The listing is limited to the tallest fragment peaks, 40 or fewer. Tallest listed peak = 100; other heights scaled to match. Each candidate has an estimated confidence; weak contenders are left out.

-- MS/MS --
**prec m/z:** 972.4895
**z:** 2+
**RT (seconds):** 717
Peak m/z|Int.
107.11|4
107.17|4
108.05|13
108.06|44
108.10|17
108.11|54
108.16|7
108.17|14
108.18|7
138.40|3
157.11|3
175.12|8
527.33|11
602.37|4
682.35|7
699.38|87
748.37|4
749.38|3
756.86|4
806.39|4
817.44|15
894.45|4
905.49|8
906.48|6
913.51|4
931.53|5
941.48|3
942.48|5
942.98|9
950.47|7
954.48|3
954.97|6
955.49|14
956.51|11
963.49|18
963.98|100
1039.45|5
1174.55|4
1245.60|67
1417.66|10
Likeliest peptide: RLKEGDAGPNTGGMGAVASR
P(correct): 90%
Could also be: -
Mass error: +0.1 ppm | Bonds covered: 8 of 19 | Observed mass: 1942.964 Da
Annotation:
  175.12 y1
  748.37 y8
  1174.55 y13
  1245.60 y14
  1417.66 y16
  894.45 y19^2
  527.33 b4
  699.38 b6
  756.86 b16^2
  806.39 b17^2
  157.11 y1-18
  682.35 b6-17
  906.48 b9-18
  963.49 precursor-18^2
  963.98 precursor-17^2

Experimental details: The biological source of the sample is Akkermansia muciniphila ATCC BAA-835. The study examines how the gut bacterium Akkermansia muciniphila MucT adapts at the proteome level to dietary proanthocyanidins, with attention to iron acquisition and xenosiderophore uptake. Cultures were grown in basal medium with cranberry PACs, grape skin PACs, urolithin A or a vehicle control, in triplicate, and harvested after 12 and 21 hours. Conditions of this sample: strain: MucT (ATCC BAA-835); material: cells; medium: basal medium; treatment: vehicle control; time: 21 h. Protease for the digest: trypsin. Acquisition: HCD on Orbitrap Exploris 480.